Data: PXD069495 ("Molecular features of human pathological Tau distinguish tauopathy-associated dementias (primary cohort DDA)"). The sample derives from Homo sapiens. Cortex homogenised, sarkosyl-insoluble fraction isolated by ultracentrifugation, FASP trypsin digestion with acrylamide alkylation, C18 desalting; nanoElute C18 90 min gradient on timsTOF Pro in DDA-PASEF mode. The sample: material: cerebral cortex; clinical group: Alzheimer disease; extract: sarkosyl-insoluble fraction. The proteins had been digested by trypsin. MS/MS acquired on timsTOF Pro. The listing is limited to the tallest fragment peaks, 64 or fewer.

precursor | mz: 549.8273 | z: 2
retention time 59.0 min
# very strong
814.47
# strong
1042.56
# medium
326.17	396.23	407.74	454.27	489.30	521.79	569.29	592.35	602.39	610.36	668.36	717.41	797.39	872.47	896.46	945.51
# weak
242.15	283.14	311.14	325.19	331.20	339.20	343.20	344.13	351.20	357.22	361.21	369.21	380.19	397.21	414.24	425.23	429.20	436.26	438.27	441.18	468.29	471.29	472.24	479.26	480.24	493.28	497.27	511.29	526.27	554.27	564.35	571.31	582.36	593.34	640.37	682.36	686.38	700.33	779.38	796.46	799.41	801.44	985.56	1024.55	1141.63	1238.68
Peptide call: LLADELISPK (90%)
PTMs: none | Chemical formula: C50H87N11O16 | Error: +6.2 ppm | Bonds covered: 4 of 9 | Source protein: Phosphorylase b kinase regulatory subunit beta (PHKB, Q93100) | Neutral mass: 1097.640 Da | Residues the ladder does not order: D4-I7, S8-K10
Identified fragments: y(3) = 331.20, y(9)++ = 493.28, y(7) = 801.44, y(8) = 872.47, y(9) = 985.56